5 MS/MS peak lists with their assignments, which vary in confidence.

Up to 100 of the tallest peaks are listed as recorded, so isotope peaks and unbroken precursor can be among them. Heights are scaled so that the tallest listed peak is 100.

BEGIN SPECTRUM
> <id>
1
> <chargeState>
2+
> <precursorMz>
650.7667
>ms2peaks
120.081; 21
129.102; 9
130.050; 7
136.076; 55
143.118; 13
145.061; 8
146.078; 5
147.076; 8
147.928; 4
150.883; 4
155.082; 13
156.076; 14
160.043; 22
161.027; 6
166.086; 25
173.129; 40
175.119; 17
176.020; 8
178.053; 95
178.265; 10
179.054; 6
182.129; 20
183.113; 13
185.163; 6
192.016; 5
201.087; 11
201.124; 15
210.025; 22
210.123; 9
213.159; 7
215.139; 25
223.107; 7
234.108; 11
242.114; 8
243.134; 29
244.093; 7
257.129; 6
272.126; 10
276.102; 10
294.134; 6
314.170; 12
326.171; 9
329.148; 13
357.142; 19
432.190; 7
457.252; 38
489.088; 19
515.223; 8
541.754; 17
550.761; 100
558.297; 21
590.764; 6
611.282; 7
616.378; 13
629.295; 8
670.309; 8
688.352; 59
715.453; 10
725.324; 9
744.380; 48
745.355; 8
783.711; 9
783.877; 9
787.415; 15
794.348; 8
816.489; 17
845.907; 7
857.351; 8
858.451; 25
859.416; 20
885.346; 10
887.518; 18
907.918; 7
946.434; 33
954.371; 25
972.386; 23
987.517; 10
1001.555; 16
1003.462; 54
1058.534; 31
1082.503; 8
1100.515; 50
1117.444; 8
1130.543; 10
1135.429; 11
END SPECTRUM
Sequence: SGESLHNC(+57.02)SYF
Confidence: 0.80
Marked peaks: imm(Y) (136.076), b9-H2O (954.371), y1 (166.086), b9 (972.386), imm(F) (120.081), y2 (329.148), b10 (1135.429), b8 (885.346), b7 (725.324), b2 (145.061), a8 (857.351), b10-H2O (1117.444), b6 (611.282)

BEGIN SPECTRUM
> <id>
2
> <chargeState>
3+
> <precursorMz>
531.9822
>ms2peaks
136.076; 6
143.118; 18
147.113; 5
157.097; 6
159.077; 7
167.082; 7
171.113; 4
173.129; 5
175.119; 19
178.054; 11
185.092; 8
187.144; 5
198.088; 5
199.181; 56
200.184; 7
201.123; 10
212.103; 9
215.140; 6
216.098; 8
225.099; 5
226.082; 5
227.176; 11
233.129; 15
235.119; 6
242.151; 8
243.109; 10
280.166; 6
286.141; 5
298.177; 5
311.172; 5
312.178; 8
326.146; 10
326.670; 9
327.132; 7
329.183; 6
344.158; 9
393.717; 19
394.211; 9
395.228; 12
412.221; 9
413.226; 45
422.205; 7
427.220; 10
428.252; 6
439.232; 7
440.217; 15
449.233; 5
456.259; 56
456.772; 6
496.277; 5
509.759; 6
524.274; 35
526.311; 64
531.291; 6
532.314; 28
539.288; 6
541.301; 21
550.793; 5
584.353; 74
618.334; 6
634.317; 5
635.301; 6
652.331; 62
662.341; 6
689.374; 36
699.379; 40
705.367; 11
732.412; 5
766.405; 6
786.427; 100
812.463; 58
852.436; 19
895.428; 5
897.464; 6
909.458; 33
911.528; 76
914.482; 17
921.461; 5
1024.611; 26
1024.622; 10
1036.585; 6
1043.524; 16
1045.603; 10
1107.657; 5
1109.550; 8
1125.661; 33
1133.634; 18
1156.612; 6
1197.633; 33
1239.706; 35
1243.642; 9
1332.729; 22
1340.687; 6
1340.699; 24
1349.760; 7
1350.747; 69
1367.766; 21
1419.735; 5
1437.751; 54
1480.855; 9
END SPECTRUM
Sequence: IIQNTIVLDKPSPR
Confidence: 0.99
Modified residues: none
Calculated monoisotopic mass: 1592.9250 Da
Precursor mass error: -0.1 ppm
Termini: one end was not made by the enzyme
Marked peaks: y8 (911.528), y5 (584.353), y12-NH3 (1350.747), precursor-NH3+++ (526.311), y7 (812.463), y4 (456.259), a2 (199.181), y6 (699.379), y11 (1239.706), y10 (1125.661), y9 (1024.611), y12 (1367.766), y1 (175.119), b2 (227.176), internal QNT-H2O (326.146), y13 (1480.855), internal QNT (344.158), a2 iso1 (200.184), y12-H2O (1349.760), y4-NH3 (439.232), internal NTI (329.183), internal NTIV (428.252), y10-H2O (1107.657), internal NTI-H2O (311.172), y13-NH3++ (732.412)

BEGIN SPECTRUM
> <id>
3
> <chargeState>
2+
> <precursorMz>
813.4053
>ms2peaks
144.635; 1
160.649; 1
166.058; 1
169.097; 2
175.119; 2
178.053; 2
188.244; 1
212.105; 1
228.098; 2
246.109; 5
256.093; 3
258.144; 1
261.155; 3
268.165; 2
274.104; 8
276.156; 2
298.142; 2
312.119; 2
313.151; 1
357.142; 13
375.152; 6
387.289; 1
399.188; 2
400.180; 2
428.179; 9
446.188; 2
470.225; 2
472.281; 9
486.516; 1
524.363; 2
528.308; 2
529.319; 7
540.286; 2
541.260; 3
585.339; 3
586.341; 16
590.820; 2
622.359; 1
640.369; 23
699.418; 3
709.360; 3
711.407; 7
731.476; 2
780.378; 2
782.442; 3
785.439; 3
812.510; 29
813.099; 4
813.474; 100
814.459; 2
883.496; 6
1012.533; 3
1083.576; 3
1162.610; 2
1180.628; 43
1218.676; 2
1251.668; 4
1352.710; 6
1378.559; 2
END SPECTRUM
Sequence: (+57.02)-SETAPAETAAPAPVEK
Confidence: 0.55
Lower-ranked matches: SE(+57.02)TAPAETAAPAPVEK (0.15)
Too few site-determining ions to place the modification firmly.
Marked peaks (top candidate): y12 (1180.628), y6 (640.369), b3-H2O (357.142), b4-H2O (428.179), y4 (472.281), b2 (274.104), y7 (711.407), y9 (883.496), b3 (375.152), y14 (1352.710), a2 (246.109), y13 (1251.668), b2-H2O (256.093), y10 (1012.533), y11 (1083.576), internal PAETAA (541.260), y8 (782.442), internal PAETA (470.225), internal PAE (298.142), b4 (446.188), y12++ (590.820), internal ETAP (399.188), internal AP (169.097), y12-H2O (1162.610), internal APV (268.165), y2 (276.156), y6-H2O (622.359), y2-H2O (258.144)

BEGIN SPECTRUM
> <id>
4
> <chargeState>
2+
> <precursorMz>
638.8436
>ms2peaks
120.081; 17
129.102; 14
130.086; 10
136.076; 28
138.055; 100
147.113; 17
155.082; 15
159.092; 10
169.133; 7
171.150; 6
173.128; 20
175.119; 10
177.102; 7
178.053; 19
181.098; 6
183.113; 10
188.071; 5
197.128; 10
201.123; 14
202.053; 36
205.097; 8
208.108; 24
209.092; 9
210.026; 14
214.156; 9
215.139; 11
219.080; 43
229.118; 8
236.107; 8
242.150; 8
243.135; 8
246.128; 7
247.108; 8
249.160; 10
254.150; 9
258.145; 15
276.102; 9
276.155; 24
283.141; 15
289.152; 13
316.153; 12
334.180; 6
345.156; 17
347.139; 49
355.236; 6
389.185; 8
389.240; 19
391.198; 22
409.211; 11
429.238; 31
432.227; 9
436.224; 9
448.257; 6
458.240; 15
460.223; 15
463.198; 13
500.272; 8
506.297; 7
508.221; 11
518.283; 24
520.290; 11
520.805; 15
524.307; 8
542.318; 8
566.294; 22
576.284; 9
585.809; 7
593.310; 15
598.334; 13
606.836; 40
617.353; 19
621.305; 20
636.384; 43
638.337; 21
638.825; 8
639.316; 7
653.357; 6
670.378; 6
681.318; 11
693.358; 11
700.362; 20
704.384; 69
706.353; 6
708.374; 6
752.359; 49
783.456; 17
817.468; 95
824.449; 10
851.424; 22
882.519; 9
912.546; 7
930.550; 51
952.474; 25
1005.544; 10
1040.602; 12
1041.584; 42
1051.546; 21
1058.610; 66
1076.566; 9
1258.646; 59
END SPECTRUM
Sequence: AM(+15.99)QLLSVEIEK
Confidence: 0.99
Modified residues: oxidation on M2
Calculated monoisotopic mass: 1275.6744 Da
Precursor mass error: -1.4 ppm
Termini: one end was not made by the enzyme
Marked peaks: y7 (817.468), y6 (704.384), y9 (1058.610), y8 (930.550), b3 (347.139), b2 (219.080), y9-NH3 (1041.584), internal LSVE (429.238), y2 (276.155), y4 (518.283), y5 (617.353), y3 (389.240), y1 (147.113), b4 (460.223), b3-CH4SO (283.141), y2-H2O (258.145), b2-CH4SO (155.082), y9-H2O++ (520.805), y1-H2O (129.102), y9-H2O (1040.602), internal SVE (316.153), y1-NH3 (130.086), b8-CH4SO (824.449), a4 (432.227), internal M(+15.99)QL (389.185), y4-H2O (500.272), y8-H2O (912.546), internal QLL (355.236)

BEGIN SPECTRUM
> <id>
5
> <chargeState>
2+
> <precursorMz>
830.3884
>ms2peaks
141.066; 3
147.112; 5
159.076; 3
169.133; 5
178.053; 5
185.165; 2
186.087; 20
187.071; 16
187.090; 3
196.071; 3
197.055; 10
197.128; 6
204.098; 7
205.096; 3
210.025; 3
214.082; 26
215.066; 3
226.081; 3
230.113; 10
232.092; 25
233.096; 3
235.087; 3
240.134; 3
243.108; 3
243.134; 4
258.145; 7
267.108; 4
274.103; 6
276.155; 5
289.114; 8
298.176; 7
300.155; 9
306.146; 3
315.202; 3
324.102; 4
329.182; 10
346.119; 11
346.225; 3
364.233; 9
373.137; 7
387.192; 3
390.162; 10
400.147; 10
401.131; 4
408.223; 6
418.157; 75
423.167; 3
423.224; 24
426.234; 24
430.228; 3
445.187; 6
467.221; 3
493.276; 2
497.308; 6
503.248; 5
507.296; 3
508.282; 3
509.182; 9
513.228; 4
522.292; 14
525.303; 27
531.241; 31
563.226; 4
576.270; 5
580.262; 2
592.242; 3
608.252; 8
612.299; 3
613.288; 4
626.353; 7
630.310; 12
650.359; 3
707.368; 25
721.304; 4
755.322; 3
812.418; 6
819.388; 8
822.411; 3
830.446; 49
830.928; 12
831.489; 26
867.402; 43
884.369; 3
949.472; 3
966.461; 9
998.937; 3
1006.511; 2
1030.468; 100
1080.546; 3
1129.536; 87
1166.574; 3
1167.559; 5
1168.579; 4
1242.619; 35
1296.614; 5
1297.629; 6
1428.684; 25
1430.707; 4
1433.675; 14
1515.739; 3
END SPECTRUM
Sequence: (+57.02)-SSGEIVYC(+57.02)GQVFEK
Confidence: 0.55
Marked peaks: y8 (1030.468), y9 (1129.536), b4 (418.157), y7 (867.402), y10 (1242.619), b5 (531.241), b2-H2O (214.082), y6 (707.368), b2 (232.092), y12 (1428.684), y3 (423.224), internal GQ (186.087), internal GE (187.071), y4 (522.292), b6 (630.310), internal C(+57.02)GQ (346.119), a4 (390.162), b4-H2O (400.147), internal GEI (300.155), internal YC(+57.02)GQ (509.182), b3 (289.114), y2-H2O (258.145), a2 (204.098), internal SGE (274.103), internal C(+57.02)GQV (445.187), y1 (147.112), y2 (276.155), a5 (503.248), internal YC(+57.02) (324.102), internal EI (243.134), b5-H2O (513.228), internal GE-CO (159.076), b2 iso1 (233.096), internal VYC(+57.02) (423.167), b6-H2O (612.299), internal GQ iso1 (187.090)

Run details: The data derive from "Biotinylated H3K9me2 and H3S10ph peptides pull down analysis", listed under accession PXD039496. The sample derives from Mus musculus. Digestion protease: trypsin. Spectra were acquired on Orbitrap Fusion Lumos. Fragment m/z values are singly charged equivalents where a charge could be assigned, and as recorded otherwise.